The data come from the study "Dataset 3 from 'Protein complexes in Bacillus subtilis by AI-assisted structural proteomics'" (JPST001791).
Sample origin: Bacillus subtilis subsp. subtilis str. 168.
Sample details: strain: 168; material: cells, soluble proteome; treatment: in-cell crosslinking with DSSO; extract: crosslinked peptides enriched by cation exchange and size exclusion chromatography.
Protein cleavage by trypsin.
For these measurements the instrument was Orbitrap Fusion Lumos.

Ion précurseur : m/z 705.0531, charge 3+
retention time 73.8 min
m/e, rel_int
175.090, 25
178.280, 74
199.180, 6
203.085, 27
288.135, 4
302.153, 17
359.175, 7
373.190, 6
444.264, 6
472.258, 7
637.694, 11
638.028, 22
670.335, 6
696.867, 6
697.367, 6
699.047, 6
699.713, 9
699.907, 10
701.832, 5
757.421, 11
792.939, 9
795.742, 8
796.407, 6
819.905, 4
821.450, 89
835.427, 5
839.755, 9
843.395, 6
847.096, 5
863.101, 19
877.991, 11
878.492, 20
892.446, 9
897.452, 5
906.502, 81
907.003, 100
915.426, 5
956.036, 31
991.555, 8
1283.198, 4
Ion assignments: y12++ = 699.907 | y13++ = 757.421 | y14++ = 792.939 | y15++ = 821.450 | y16++ = 877.991 | y17++ = 906.502 | y18++ = 956.036 | y18+++ = 637.694 | y19++ = 991.555 | b2 = 203.085 | b3 = 302.153 | b4 = 359.175 | b5 = 472.258 | b9-H2O = 796.407 | b10-H2O = 897.452 | a2 = 175.090 | a5 = 444.264 | p-H2O+++ = 699.047 | y18+++ isotope = 638.028 | y16++ isotope = 878.492 | y17++ isotope = 907.003
Candidates, best first:
1) MAVGLGADVTIIDLNADRLR: 90%
Modifications: none
Species: Bacillus subtilis
Precursor neutral mass: 2112.137 Da